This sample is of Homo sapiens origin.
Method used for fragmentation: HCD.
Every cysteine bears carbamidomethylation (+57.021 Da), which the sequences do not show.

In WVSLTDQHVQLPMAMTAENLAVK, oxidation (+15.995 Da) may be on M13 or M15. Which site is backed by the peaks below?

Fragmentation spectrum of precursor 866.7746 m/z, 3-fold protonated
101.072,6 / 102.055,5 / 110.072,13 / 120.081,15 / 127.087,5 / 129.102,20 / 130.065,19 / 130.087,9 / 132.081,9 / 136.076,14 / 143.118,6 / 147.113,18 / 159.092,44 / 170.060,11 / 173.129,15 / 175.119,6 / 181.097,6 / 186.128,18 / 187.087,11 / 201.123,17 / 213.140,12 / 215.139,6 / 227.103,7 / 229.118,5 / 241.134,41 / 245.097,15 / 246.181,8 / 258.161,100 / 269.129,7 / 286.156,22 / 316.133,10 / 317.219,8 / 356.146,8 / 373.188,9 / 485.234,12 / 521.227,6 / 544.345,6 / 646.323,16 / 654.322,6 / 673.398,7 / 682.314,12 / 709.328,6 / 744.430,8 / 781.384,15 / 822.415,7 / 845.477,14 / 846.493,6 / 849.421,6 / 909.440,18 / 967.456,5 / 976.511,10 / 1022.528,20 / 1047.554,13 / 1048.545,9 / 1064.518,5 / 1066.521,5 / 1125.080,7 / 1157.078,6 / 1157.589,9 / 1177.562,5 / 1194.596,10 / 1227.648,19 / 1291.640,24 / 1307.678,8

Site assignment: M13 (WVSLTDQHVQLPM[+15.9949]AMTAENLAVK). What is seen for y9 at 976.511 and y10 at 1047.554 fits M13 and does not fit M15.

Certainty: high
Fragment assignments: 101.072 = immonium Q; 102.055 = immonium E; 110.072 = immonium H; 129.102 = y1-H2O; 130.087 = y1-NH3; 147.113 = y1; 159.092 = immonium W; 173.129 = SL-CO internal; 201.123 = SL internal; 215.139 = LT internal; 245.097 = PM[+15.9949] internal; 246.181 = y2; 258.161 = a2; 286.156 = b2; 316.133 = PM[+15.9949]A internal; 317.219 = y3; 373.188 = b3; 544.345 = y5; 646.323 = y12++; 673.398 = y6; 744.430 = y7; 845.477 = y8; 967.456 = b8; 976.511 = y9; 1047.554 = y10; 1066.521 = b9; 1125.080 = y21-CH4SO++; 1157.078 = y21++; 1157.589 = y21++ iso1; 1177.562 = b10-NH3; 1194.596 = b10; 1227.648 = y12-CH4SO; 1291.640 = y12; 1307.678 = b11